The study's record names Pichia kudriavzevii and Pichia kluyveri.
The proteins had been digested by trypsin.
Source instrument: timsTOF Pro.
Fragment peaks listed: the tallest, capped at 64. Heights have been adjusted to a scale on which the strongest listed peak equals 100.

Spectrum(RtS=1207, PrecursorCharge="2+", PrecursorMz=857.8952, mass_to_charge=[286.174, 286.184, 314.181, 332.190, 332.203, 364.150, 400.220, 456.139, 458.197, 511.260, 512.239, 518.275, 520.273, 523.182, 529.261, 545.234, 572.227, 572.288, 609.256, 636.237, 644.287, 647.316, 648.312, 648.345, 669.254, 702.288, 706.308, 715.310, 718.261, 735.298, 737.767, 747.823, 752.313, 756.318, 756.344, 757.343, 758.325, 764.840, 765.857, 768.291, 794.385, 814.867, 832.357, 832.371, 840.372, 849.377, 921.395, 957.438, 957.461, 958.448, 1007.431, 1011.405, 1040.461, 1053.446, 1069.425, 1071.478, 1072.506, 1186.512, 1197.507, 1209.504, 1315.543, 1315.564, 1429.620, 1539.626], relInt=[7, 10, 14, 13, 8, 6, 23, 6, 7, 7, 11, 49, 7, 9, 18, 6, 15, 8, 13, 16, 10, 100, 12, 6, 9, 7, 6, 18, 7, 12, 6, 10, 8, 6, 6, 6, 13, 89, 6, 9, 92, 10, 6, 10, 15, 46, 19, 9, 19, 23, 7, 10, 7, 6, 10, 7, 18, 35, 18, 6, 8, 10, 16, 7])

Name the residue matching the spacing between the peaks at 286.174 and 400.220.
The difference is 114.046, which corresponds to asparagine (N), residue mass 114.043.

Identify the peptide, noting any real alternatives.
1) SVVNEDNYFEWQGK (99%)

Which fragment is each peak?
- y5, 647.316
- y6, 794.385
- y12(2+), 764.840
- y4, 518.275
- p-17(2+), 849.377
- y9, 1186.512
- b4, 400.220
- b8, 921.395
- y11(2+), 715.310
- b5, 529.261
- b10, 1197.507
- y11, 1429.620
- y3-18, 314.181
- y3, 332.190
- b7, 758.325
- b5-17, 512.239
- b6, 644.287
- y10, 1315.564
- y7, 957.438
- b3, 286.174
- y8, 1071.478
- b5-18, 511.260
- y12-17(2+), 756.318
- y11-18(2+), 706.308

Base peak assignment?
m/z 647.316 is labelled y5, which refers to the last 5 residues (EWQGK), charge 1+.

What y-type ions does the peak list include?
y3, y4, y5, y6, y7, y8, y9, y10, y11 and y12.

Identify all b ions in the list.
b3, b4, b5, b6, b7, b8 and b10.

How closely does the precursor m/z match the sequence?
+7.2 ppm, based on a calculated m/z of 857.8890.